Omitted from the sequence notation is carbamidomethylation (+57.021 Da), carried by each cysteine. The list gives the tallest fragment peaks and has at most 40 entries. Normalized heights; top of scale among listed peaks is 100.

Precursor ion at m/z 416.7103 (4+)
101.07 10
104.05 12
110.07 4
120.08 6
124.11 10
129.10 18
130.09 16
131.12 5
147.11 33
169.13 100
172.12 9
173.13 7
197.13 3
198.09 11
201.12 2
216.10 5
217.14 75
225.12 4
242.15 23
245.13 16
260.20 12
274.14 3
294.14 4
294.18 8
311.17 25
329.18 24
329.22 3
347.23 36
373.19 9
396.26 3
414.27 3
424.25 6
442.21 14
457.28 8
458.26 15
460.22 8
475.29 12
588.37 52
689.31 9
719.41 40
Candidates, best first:
- SHHNVGGLPENIDFK (low, 60%)
Precursor neutral mass: 1662.812 Da
Peak identities: 110.07 = immonium H, 120.08 = immonium F, 129.10 = y_1-18, 130.09 = y_1-17, 147.11 = y_1, 294.18 = y_2, 689.31 = b_7
Another precursor seems to contribute: IMLQSIK, 2+, precursor 416.75. Ions: 245.13 = b_2, 260.20 = y_2, 347.23 = y_3, 475.29 = y_4, 588.37 = y_5, 719.41 = y_6

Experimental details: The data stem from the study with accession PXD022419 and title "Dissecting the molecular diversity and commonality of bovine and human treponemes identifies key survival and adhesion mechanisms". Sample conditions: material: cell pellet. Peptides were produced with trypsin as the protease. Acquisition was done on Q Exactive.